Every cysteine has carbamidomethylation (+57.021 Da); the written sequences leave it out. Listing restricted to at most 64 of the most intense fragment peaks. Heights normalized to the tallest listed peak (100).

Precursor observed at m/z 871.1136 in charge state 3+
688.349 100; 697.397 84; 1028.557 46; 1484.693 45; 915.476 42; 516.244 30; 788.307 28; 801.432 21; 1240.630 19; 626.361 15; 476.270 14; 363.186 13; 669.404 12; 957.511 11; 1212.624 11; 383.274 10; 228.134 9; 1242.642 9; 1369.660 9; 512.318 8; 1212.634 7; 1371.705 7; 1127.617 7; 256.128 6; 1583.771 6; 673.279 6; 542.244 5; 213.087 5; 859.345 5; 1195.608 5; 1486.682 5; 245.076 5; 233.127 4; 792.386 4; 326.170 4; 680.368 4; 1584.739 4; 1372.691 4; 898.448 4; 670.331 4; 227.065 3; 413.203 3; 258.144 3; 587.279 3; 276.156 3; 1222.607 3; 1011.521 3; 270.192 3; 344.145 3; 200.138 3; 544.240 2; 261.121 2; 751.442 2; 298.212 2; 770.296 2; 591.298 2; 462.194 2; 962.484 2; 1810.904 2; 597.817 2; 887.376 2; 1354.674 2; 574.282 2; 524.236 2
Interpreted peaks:
276.16,y2
363.19,y3
476.27,y4
591.30,y5
688.35,y6
801.43,y7
915.48,y8
1028.56,y9
1127.62,y10
1242.64,y11
1371.71,y12
270.19,b2
383.27,b3
512.32,b4
626.36,b5
697.40,b6
957.51,b8
1240.63,b11
1369.66,b12
1484.69,b13
1583.77,b14
792.39,b14^2+
1810.90,b16
962.48,b17^2+
258.14,y2-H2O
670.33,y6-H2O
898.45,y8-NH3
1011.52,y9-NH3
1354.67,y12-NH3
680.37,b6-NH3
1222.61,b11-H2O
669.40,a6
1212.63,a11
200.14,LN-CO internal
213.09,PD internal
227.07,ED-H2O internal
228.13,LN internal
233.13,PY-CO internal
245.08,ED internal
261.12,PY internal
326.17,IPD internal
344.15,VED internal
413.20,PDLS internal
542.24,PDLSE internal
544.24,PYD(-h2o)SV internal
673.28,PYD(-h2o)SVE internal
Ranking: {"RIIENAPYD(-h2o)SVEDVLNIPDLSEK": "75%", "RIIENAPYDS(-h2o)VEDVLNIPDLSEK": "10%"}
Source protein: Photosystem II extrinsic protein U (psbU, P74765) | Position in protein: 83-105

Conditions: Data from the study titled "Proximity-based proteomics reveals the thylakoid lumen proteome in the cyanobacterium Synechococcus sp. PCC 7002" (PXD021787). Species in the dataset: Synechococcus sp. and Picosynechococcus sp. PCC 7002. The sample: strain: PCC 7002; material: cells; medium: A+ medium, 37 °C, continuous light; treatment: biotin-phenol 2.5 mM 30 min then H2O2 10 mM 1 min (APEX2 labelling); extract: streptavidin enrichment of biotinylated proteins, on-bead trypsin digest. enzyme=trypsin. Spectra were acquired on Q Exactive HF-X. Note that fragments of known charge are reported as if singly charged.